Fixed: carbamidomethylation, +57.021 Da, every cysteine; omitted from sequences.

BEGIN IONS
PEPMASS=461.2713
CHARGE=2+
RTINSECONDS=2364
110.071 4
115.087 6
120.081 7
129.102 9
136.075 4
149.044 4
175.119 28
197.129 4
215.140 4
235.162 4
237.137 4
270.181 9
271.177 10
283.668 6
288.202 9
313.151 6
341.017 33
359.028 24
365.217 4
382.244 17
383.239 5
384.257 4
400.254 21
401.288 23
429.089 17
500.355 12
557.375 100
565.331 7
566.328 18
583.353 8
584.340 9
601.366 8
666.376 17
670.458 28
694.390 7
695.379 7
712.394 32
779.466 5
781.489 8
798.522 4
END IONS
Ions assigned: 565.331: y5, 666.376: y6 +T, 779.466: y7 +I, 129.102: y1-H2O, 115.087: a2, 120.081: imm. F
What it could be:
1. AAITLAFSK, likely

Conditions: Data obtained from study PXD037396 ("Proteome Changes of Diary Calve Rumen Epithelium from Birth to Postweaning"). Material from Bos taurus was analysed. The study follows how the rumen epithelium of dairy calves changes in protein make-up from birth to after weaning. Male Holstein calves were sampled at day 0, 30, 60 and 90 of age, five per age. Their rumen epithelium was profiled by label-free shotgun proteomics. Proteolysis: trypsin. Instrument: Q Exactive HF; fragmentation: HCD.